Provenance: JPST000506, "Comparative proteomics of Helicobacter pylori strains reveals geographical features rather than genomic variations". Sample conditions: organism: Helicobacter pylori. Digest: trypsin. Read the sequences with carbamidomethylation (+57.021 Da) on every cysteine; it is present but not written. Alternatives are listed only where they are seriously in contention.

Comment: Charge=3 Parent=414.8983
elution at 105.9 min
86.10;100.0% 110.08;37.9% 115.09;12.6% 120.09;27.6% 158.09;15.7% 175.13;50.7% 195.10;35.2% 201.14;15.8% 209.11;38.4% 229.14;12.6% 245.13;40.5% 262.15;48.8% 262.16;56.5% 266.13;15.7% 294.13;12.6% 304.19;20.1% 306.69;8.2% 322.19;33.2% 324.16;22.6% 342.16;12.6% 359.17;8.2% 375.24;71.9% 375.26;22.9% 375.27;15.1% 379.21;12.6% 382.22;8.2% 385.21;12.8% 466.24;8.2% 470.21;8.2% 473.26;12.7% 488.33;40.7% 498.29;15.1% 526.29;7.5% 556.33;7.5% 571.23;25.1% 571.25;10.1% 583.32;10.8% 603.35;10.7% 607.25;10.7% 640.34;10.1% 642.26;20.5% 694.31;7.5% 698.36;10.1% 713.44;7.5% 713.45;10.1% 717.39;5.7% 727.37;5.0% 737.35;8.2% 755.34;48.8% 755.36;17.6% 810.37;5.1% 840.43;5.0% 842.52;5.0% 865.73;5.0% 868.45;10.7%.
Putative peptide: IAHGFGGDLISR (confidence 99%)
Monoisotopic mass: 1241.6517 Da; Protein match: Flavin prenyltransferase UbiX (ubiX, O26011); Position in protein: 95-106; Organism: Helicobacter pylori; Observed mass: 1241.673 Da
Fragment assignments: y2+ (262.15), y3+ (375.24), y4+ (488.33), y5+ (603.35), y7+ (717.39), b3+ (322.19), b4+ (379.21), b5+ (526.29), b8+ (755.34), b9+ (868.45), y1-NH3+ (158.09), y2-NH3+ (245.13), b8-H2O+ (737.35), a5+ (498.29), internal-HGF (342.16)